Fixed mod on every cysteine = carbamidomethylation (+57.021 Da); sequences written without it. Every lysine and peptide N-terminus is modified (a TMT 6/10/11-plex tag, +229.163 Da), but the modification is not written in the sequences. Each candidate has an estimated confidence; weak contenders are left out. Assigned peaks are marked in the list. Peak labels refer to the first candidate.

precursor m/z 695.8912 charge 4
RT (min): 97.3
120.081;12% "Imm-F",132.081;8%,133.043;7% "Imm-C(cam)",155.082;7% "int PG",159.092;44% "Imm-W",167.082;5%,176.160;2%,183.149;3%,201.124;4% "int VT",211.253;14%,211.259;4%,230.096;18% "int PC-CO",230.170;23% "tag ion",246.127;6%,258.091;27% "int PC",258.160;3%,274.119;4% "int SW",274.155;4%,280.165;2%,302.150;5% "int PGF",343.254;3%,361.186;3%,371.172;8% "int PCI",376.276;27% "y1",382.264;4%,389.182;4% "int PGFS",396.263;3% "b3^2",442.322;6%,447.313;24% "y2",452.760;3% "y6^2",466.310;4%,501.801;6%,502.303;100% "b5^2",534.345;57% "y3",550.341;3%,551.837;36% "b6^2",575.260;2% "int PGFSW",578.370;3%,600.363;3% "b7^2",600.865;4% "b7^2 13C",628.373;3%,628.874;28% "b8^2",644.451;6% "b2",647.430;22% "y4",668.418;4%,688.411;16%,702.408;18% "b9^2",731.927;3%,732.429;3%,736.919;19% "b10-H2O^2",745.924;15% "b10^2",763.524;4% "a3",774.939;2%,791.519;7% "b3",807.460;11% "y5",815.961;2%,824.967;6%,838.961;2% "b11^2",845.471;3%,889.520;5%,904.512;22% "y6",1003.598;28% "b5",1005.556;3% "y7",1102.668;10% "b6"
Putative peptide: GKFPDVPGFSWVTPCISAK - 0.99
Elemental formula: C122[13C]12H205N26[15N]3O32S; Calculated monoisotopic mass: 2779.5340 Da; Precursor error: +0.6 ppm; Matched intensity: 83%; Bond coverage: 16 of 18; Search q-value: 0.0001; Source protein: Arginase-1 (Arg1, Q61176); Residues: 154-172; Measured neutral mass: 2779.536 Da; Stretches of unproven order: G1-K2, P4-D5

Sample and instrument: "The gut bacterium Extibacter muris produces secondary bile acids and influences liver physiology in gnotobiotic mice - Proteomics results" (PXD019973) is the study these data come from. Source organism: Mus musculus. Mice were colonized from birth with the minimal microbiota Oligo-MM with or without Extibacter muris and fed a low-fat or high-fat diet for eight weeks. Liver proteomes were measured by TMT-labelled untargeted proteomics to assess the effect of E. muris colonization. Sample details: material: liver. Proteolytic enzyme: trypsin. The measurements were made on Q Exactive HF.